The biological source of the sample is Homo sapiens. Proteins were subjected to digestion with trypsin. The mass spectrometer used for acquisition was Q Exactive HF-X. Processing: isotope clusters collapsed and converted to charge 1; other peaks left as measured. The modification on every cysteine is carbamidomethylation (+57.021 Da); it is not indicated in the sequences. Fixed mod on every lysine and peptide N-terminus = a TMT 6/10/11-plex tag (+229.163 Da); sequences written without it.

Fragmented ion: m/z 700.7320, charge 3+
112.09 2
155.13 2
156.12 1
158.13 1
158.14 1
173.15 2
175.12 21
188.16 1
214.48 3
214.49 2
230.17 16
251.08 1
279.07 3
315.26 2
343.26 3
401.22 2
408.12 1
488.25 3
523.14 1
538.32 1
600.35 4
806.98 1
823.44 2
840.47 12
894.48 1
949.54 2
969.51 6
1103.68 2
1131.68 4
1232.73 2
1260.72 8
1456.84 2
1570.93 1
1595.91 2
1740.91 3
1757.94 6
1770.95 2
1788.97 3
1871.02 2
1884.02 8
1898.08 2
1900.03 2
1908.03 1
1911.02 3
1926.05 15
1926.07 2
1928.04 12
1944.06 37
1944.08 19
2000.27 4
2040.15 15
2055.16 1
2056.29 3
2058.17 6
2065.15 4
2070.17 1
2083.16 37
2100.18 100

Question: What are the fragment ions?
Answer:
* 175.12 = y1+ +R
* 401.22 = y3+ +PE
* 488.25 = y4+ +S
* 840.47 = y7+ +PVR
* 969.51 = y8+ +E
* 1757.94 = y13+
* 343.26 = b1+ +I
* 1131.68 = b6+
* 1260.72 = b7+ +E
* 1456.84 = b9+ +PV
* 806.98 = b10++ +R
* 1926.07 = b13+ +SPE
* 823.44 = y7-NH3+
* 1740.91 = y13-NH3+
* 1595.91 = b10-NH3+
* 315.26 = a1+
* 1103.68 = a6+
* 1232.73 = a7+
* 1898.08 = a13+
* 2100.18 = precursor+
* 112.09 = immonium R-NH3
* 230.17 = cleaved tag

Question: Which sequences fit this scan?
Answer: {"ISTKNEEPVRSPER": "99%"}

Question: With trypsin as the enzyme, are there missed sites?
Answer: 2, located after K4 and R10.

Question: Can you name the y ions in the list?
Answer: y1, y3, y4, y7, y8 and y13.

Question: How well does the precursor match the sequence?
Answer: Error in ppm: +0.1 (calculated m/z 700.7320).